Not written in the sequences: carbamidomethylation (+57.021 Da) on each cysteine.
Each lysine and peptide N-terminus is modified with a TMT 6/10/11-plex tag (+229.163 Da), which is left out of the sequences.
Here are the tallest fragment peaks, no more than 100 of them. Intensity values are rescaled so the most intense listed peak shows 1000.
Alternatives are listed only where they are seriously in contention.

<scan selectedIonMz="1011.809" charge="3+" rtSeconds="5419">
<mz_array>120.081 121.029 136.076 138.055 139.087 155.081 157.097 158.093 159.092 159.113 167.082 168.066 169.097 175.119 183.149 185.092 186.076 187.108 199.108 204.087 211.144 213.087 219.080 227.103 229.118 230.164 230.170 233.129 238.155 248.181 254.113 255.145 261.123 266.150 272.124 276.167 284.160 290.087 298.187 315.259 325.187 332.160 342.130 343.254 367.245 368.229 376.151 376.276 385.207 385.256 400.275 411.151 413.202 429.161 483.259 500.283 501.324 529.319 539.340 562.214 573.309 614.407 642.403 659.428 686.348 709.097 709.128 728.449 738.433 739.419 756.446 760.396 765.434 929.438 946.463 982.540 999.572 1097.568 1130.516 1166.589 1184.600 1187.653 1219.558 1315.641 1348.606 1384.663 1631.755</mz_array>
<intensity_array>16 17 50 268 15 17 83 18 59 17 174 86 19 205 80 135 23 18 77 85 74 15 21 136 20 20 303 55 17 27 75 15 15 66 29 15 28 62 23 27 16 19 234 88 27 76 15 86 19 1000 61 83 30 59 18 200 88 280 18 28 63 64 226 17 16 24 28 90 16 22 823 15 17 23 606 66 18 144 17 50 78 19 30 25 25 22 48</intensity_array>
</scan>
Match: IGELNPEDSMSPSVEASDPYADDPIR
Chance of being right: 99%
PTMs: only the fixed ones | Theoretical neutral mass: 3032.4124 Da | Share of listed intensity explained: 84% | Protein match: Sulfite oxidase, mitochondrial (Suox, Q8R086) | Protein positions: 158-183 | Protein's organism: Mus musculus
Ion assignments: 136.08 = imm. Y, 157.10 = int. SP-CO, 158.09 = y_1-NH3, 159.11 = int. SV-CO, 167.08 = int. SP-H2O, 169.10 = int. SV-H2O, 175.12 = y_1, 183.15 = int. PI-CO, 185.09 = int. SP, 187.11 = int. SV, 199.11 = int. PE-CO, 211.14 = int. PI, 213.09 = int. DP, 219.08 = int. SM, 227.10 = int. PE, 229.12 = int. VE, 230.17 = intact tag, 233.13 = int. PY-CO, 254.11 = int. SPS-H2O, 261.12 = int. PY, 266.15 = int. PSV-H2O, 272.12 = int. SPS, 284.16 = int. PSV, 315.26 = a_1, 325.19 = int. LNP, 332.16 = int. PYA, 342.13 = int. PED, 343.25 = b_1, 367.25 = y_3-H2O, 368.23 = y_3-NH3, 376.15 = int. DPY, 385.26 = y_3, 400.28 = b_2, 413.20 = int. PSVE, 429.16 = int. PEDS, 483.26 = y_4-NH3, 500.28 = y_4, 501.32 = a_3, 529.32 = b_3, 562.21 = int. PYADD, 614.41 = a_4, 642.40 = b_4, 686.35 = y_6, 728.45 = a_5, 738.43 = b_5-H2O, 739.42 = b_5-NH3, 756.45 = b_5, 929.44 = y_8-NH3, 946.46 = y_8, 982.54 = b_7, 1097.57 = b_8, 1130.52 = y_10-H2O, 1166.59 = b_9-H2O, 1184.60 = b_9, 1219.56 = y_11, 1315.64 = b_10, 1348.61 = y_12, 1384.66 = b_11-H2O, 1631.76 = y_15

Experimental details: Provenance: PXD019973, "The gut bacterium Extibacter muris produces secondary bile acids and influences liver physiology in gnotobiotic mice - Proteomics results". The analysed material came from Mus musculus. Conditions of this sample: material: liver. The digest was prepared with trypsin. The mass spectrometer was Q Exactive HF.